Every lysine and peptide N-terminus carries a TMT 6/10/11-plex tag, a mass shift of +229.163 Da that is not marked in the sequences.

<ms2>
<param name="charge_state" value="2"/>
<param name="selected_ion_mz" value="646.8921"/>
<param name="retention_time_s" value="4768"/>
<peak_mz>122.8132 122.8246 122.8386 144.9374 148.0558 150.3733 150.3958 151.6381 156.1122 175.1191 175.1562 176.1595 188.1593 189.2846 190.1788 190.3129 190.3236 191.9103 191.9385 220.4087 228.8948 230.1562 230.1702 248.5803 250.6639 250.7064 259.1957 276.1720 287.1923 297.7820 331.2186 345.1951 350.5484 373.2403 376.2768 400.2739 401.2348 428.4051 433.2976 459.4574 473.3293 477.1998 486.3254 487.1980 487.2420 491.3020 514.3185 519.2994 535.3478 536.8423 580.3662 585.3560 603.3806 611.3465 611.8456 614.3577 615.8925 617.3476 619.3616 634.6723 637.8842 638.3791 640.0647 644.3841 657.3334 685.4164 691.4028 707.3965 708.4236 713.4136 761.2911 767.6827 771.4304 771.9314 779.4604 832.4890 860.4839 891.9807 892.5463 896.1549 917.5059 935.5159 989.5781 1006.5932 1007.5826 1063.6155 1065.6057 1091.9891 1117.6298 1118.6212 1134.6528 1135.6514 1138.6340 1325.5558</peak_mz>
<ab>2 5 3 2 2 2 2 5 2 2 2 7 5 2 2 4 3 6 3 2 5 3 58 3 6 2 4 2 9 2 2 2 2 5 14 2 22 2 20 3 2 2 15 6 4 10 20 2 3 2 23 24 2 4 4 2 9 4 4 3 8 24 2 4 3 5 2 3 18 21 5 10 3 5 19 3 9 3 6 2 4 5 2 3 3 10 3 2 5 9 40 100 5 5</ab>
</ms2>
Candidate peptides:
1) GNLAQFGK (confidence 0.99)
Molecular formula: C53[13C]8H99N13[15N]2O15 | Theoretical neutral mass: 1291.7654 Da | Precursor mass error: +3.3 ppm | Backbone bonds with an ion: 7 of 7 | Source protein: ATP-dependent DNA helicase (pcrA, A0AAP8J3E3) | Precursor neutral mass: 1291.770 Da | Residues whose order the peaks leave open: none
Fragment ions: 230.1702 -> tag ion; 259.1957 -> a1; 287.1923 -> b1; 373.2403 -> a2; 376.2768 -> y1; 401.2348 -> b2; 433.2976 -> y2; 486.3254 -> a3; 514.3185 -> b3; 580.3662 -> y3; 585.3560 -> b4; 637.8842 -> p-H2O^2; 638.3791 -> p-NH3^2; 685.4164 -> a5; 691.4028 -> y4-NH3; 708.4236 -> y4; 713.4136 -> b5; 779.4604 -> y5; 832.4890 -> a6; 860.4839 -> b6; 892.5463 -> y6; 917.5059 -> b7; 1006.5932 -> y7

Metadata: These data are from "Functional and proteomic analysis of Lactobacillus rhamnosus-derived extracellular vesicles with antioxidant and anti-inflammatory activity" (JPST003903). Sample origin: Lacticaseibacillus rhamnosus. Conditions of this sample: strain: BS-Pro-8 (KCTC 15876BP); material: bacterial vesicles (extracellular vesicles and cell-derived vesicles, pooled); method: TMT 6-plex, nano-LC C18, Orbitrap Exploris 480; tmt channels: extracellular vesicles and cell-derived vesicles. Proteolysis: trypsin. The fragmentation method was HCD.